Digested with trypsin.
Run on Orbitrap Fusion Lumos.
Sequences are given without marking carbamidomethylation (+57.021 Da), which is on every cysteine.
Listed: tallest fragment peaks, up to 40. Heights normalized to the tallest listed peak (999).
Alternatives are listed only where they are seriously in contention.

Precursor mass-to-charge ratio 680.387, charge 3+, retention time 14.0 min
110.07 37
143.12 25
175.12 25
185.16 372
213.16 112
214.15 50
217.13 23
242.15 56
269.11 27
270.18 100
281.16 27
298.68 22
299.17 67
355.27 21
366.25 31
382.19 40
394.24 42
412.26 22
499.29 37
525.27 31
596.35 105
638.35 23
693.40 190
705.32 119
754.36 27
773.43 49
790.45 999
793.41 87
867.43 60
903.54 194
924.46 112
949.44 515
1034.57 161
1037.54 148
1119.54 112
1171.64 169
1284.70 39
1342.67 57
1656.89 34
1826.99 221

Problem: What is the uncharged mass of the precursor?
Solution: 2038.139 Da, which is the difference m/z − 1.00728 multiplied by 3.

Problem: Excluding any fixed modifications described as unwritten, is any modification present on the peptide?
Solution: No, none to report.

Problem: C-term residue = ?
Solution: R (arginine).

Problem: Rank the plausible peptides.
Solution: LVGLDGTVIHMLPPPPVQR
Certainty: 99%

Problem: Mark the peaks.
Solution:
  175.12 y1
  499.29 y4
  596.35 y5
  298.68 y5(2+)
  693.40 y6
  790.45 y7
  903.54 y8
  1034.57 y9
  1171.64 y10
  1656.89 y15
  1826.99 y17
  213.16 b2
  270.18 b3
  773.43 y7-NH3
  638.35 b7-H2O
  185.16 a2
  269.11 internal-HM
  382.19 internal-IHM
  110.07 imm. H